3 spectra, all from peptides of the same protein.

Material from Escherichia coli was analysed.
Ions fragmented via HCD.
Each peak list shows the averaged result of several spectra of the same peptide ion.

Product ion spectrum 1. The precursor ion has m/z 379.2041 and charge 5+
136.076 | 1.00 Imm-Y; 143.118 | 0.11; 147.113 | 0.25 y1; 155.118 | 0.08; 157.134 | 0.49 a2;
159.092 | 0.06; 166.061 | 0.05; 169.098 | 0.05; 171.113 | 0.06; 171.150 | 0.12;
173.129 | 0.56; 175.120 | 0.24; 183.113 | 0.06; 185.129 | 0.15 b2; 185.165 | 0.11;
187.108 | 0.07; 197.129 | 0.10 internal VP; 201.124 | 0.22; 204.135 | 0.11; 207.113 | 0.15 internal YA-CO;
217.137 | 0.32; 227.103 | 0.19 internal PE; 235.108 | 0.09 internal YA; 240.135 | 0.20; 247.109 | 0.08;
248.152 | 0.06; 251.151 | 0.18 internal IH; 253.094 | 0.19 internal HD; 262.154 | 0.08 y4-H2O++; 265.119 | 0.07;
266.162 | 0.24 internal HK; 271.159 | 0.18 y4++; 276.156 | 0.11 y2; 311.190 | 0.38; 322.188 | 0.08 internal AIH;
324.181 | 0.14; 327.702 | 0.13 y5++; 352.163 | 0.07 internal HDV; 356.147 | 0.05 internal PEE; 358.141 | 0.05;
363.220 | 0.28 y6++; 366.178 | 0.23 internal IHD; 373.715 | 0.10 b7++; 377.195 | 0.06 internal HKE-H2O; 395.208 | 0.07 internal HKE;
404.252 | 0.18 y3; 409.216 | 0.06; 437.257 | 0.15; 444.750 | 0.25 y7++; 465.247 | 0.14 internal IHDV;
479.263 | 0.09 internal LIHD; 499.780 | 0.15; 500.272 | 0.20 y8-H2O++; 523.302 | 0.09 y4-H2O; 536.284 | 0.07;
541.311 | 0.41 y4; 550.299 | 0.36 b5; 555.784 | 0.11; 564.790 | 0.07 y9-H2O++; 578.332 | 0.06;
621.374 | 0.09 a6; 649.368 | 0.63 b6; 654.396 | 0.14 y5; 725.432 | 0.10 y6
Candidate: ALIHDVPEEYAIHKEK, very strong, 99%

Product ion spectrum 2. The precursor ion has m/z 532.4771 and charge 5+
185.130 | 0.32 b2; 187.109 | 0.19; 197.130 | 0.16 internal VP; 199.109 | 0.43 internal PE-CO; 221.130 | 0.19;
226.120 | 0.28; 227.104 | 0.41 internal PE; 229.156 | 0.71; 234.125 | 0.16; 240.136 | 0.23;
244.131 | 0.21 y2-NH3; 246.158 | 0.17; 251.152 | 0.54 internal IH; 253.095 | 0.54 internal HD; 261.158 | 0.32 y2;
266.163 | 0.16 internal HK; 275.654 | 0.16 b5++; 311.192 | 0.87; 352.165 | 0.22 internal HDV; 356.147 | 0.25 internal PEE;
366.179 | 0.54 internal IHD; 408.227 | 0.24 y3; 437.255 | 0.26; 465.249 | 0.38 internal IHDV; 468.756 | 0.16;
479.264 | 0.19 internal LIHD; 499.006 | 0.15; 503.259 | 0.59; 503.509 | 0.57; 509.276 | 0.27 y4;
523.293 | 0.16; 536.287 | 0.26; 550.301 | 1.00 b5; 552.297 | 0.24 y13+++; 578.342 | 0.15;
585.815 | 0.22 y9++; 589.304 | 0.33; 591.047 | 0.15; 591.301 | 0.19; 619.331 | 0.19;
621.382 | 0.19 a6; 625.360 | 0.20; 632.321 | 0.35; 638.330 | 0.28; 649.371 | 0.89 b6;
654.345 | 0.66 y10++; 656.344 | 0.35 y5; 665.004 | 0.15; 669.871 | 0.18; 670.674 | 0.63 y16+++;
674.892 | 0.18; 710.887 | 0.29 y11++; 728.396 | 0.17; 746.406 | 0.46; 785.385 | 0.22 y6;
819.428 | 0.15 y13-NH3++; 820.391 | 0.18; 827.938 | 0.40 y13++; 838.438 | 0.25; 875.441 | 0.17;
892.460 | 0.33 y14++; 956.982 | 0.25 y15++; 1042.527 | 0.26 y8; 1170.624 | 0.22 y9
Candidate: ALIHDVPEEYAIHKEKEFTFNK, very strong, 99%

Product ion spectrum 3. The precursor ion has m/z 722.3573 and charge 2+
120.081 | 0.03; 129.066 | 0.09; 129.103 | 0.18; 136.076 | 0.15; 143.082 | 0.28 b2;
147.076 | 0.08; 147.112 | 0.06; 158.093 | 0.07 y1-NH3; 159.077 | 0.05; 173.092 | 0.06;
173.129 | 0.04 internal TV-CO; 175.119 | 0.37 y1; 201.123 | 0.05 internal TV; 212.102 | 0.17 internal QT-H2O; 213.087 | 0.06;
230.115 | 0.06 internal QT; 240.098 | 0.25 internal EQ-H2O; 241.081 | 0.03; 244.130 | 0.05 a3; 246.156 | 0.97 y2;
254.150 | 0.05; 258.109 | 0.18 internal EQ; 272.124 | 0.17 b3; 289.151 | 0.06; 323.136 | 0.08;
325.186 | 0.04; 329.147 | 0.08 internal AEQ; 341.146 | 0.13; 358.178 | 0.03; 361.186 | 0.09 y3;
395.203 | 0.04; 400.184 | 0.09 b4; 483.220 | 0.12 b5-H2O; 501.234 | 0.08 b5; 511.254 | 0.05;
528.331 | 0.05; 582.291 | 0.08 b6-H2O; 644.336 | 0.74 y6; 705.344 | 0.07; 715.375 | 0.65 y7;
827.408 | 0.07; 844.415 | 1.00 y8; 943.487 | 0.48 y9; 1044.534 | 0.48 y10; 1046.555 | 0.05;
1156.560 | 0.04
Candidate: AAEQTVEAPSVDAR, very strong, 99%

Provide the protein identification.
D-alanyl-D-alanine carboxypeptidase DacC (dacC, P08506).

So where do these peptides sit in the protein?
AAEQTVEAPSVDAR (27-40), ALIHDVPEEYAIHKEK (193-208), ALIHDVPEEYAIHKEKEFTFNK (193-214).

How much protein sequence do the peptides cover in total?
Coverage = 36/400 residues = 9%.